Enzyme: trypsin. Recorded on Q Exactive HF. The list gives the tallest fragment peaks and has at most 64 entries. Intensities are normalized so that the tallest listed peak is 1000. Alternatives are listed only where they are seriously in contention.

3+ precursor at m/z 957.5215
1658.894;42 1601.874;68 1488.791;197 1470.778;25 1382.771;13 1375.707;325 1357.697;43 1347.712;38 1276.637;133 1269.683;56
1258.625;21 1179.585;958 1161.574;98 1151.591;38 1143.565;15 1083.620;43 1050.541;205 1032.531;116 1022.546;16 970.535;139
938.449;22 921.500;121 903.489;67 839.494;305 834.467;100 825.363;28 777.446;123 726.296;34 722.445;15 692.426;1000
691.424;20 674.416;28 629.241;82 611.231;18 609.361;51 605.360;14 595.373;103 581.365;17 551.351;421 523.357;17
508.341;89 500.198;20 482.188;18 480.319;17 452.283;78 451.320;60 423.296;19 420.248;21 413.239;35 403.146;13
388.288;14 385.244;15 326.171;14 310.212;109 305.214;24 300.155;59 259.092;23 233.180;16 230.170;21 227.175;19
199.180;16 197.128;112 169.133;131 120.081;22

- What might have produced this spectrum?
  [TMTpro]-FVPEGSEEPVLLGELMFPSGK[TMTpro] [high, 99%]

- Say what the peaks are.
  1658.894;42[b13] 1601.874;68[b12] 1488.791;197[b11] 1470.778;25[b11-H2O] 1382.771;13[y10] 1375.707;325[b10] 1357.697;43[b10-H2O] 1347.712;38[a10] 1276.637;133[b9] 1269.683;56[y9]
1258.625;21[b9-H2O] 1179.585;958[b8] 1161.574;98[b8-H2O] 1151.591;38[y19-H2O++] 1143.565;15[unassigned] 1083.620;43[y7] 1050.541;205[b7] 1032.531;116[b7-H2O] 1022.546;16[a7] 970.535;139[y6]
938.449;22[unassigned] 921.500;121[b6] 903.489;67[b6-H2O] 839.494;305[y5] 834.467;100[b5] 825.363;28[unassigned] 777.446;123[b4] 726.296;34[unassigned] 722.445;15[unassigned] 692.426;1000[y4]
691.424;20[unassigned] 674.416;28[y4-H2O] 629.241;82[int PEGSEE] 611.231;18[unassigned] 609.361;51[int PVLLGE] 605.360;14[unassigned] 595.373;103[y3] 581.365;17[unassigned] 551.351;421[b2] 523.357;17[a2]
508.341;89[y2] 500.198;20[int PEGSE] 482.188;18[unassigned] 480.319;17[int PVLLG] 452.283;78[b1] 451.320;60[y1] 423.296;19[int PVLL] 420.248;21[y5++] 413.239;35[int LLGE] 403.146;13[int EGSE]
388.288;14[unassigned] 385.244;15[unassigned] 326.171;14[int VPE] 310.212;109[int PVL] 305.214;24[intact tag] 300.155;59[int LGE] 259.092;23[int EE] 233.180;16[unassigned] 230.170;21[unassigned] 227.175;19[int LL]
199.180;16[int LL-CO] 197.128;112[int VP] 169.133;131[int VP-CO] 120.081;22[immonium F]

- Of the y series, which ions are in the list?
  y1, y2, y3, y4, y5, y6, y7, y9 and y10.

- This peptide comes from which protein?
  Isoform L of Band 4.1-like protein 1 (Epb41l1, Q9WTP0-2), residues 1059 to 1079 (not unique: other genes encoding it, 1).

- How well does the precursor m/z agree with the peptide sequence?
  Computed m/z 957.5217, giving -0.2 ppm error.